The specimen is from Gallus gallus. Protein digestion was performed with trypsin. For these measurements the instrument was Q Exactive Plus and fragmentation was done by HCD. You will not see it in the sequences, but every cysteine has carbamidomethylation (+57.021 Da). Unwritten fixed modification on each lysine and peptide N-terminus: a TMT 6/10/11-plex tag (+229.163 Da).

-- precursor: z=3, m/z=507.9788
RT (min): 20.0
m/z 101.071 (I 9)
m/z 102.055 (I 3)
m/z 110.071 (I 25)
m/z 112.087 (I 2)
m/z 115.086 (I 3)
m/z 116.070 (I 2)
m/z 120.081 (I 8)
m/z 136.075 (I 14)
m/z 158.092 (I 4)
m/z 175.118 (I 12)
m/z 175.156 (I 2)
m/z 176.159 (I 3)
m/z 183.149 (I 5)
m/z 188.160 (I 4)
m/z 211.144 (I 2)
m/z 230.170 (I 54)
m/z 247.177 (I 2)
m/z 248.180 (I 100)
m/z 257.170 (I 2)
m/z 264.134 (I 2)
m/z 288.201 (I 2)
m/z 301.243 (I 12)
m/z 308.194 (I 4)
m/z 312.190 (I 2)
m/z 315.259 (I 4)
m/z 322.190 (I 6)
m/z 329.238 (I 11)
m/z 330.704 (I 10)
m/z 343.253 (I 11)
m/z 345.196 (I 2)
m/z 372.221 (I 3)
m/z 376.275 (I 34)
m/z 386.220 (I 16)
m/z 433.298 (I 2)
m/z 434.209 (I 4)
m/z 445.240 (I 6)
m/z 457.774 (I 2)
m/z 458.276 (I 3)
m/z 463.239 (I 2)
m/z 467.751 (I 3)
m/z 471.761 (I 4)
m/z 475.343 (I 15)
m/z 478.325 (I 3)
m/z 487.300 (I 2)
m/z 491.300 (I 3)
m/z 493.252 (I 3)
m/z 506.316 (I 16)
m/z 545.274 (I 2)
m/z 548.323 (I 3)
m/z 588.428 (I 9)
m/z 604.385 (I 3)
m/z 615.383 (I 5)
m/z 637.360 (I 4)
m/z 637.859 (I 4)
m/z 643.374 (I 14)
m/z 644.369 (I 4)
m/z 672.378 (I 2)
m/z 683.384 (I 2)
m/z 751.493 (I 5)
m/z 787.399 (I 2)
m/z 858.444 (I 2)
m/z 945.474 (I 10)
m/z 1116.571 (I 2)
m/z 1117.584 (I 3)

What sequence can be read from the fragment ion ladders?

From precursor m/z 507.9788 and charge 3+, the neutral mass comes to 1520.915 Da.

y ions in order from the C-terminus, measured from water plus a proton (19.018):
y1 376.275: +357.257 = K(+229.16)
y2 475.343: +99.068 = V
y3 588.428: +113.085 = L/I
y4 751.493: +163.065 = Y
From the last y ion to the intact peptide (MH+): 770.43 = a gap that this step does not resolve

b series, N-terminal residue first, counted from a proton (1.007):
b1 343.253: +342.246 = L/I with the terminal +229.16
b2 506.316: +163.063 = Y
b3 643.374: +137.058 = H

The complement of y 751.493 lies 128.06 from b 643.374: Q

Match: LYHQYLVK, calculated mass 1520.912 Da. Caveat: nothing in these steps tells L from I.

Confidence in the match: 99%
Fragment assignments: {"230.17": "whole tag", "376.28": "y1+", "110.07": "imm H", "506.32": "b2+", "386.22": "b4++", "475.34": "y2+", "136.08": "imm Y", "643.37": "b3+", "343.25": "b1+", "101.07": "imm Q", "588.43": "y3+", "322.19": "b3++", "751.49": "y4+", "615.38": "a3+", "315.26": "a1+", "478.33": "a2+", "467.75": "b5++"}